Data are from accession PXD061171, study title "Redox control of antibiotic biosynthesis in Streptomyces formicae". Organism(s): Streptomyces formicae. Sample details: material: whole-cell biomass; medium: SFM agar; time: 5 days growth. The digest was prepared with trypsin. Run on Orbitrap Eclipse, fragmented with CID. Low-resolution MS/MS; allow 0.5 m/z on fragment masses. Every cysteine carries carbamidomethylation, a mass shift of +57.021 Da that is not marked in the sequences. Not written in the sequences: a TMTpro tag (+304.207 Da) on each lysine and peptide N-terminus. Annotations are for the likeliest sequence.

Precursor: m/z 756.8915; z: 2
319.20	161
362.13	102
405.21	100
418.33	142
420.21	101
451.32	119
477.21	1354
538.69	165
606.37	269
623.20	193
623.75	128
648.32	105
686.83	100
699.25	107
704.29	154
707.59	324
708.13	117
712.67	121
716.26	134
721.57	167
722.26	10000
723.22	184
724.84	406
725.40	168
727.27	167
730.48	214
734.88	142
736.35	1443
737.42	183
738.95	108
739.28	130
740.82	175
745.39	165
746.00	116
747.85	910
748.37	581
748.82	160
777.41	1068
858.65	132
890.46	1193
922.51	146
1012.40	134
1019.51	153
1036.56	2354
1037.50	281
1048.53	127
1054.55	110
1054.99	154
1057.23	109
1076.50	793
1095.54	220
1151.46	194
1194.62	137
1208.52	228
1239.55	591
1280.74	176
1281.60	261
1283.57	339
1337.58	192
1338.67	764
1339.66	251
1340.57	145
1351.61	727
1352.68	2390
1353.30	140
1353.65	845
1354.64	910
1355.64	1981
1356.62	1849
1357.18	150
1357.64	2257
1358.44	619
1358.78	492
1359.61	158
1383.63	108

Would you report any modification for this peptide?
No, nothing to report.

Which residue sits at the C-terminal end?
Arginine [R].

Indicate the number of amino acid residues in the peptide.
10 amino acid residues.

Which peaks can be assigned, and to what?
1036.56 y8 | 736.35 y5 | 477.21 b2 | 890.46 b6 | 777.41 b5 | 747.85 precursor-H2O++ | 1076.50 b7 | 1338.67 b9 | 1239.55 b8 | 1037.50 y8 isotope | 606.37 y4-NH3 | 1339.66 b9 isotope | 737.42 y5 isotope

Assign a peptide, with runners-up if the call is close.
GDNGEIWYVR (prob. 99%)